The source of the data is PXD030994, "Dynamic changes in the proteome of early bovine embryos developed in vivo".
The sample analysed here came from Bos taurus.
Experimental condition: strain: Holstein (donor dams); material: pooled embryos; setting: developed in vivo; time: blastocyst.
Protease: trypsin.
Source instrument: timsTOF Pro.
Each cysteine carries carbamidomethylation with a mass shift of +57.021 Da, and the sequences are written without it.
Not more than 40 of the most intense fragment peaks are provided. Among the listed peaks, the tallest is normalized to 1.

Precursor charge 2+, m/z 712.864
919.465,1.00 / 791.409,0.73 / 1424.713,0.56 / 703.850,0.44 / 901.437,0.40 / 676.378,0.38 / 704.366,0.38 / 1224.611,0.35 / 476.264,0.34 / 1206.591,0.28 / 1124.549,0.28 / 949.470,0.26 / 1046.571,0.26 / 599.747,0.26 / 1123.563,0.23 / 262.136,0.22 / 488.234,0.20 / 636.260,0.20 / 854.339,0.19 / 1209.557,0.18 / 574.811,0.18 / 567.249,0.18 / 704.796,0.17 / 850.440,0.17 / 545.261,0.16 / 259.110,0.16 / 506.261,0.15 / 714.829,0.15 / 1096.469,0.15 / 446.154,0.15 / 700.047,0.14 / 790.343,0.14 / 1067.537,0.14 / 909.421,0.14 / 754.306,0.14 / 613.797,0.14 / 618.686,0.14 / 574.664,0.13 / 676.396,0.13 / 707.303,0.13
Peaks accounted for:
262.14: y2
476.26: y4
676.40: y6
791.41: y7
919.47: y8
1123.56: y10
1224.61: y11
506.26: b5
949.47: b9
1206.59: y11-H2O
703.85: precursor-H2O(2+)
704.37: precursor-NH3(2+)
ID: SLTGFQDSILTDK
Probability correct: 99%
Modified residues: none
Chemical formula: C62H101N15O23
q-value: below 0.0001
Measured neutral mass: 1423.713 Da